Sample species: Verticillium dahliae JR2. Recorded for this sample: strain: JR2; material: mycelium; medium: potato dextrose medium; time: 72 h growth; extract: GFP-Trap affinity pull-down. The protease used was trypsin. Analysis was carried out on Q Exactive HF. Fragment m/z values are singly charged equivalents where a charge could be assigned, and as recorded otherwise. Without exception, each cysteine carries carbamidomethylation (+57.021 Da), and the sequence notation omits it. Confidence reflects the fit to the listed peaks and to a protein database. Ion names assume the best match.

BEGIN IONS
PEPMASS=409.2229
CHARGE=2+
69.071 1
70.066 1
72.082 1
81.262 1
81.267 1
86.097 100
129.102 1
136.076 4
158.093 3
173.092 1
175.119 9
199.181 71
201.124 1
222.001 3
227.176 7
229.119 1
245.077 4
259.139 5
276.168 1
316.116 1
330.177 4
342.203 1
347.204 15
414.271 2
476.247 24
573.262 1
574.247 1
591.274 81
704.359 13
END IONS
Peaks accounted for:
L/I immonium: 86.097
y1-NH3+: 158.093
AT internal: 173.092
y1+: 175.119
a2+: 199.181
ID-CO internal: 201.124
b2+: 227.176
ID internal: 229.119
DE internal: 245.077
y2-NH3+: 259.139
y2+: 276.168
DEA internal: 316.116
y3-NH3+: 330.177
b3+: 342.203
y3+: 347.204
y4+: 476.247
y5-H2O+: 573.262
y5-NH3+: 574.247
y5+: 591.274
y6+: 704.359
Match: LIDEATR (prob. 0.99)
Precursor mass error: -3.5 ppm
Share of listed intensity explained: 96%
Order taken from the database: none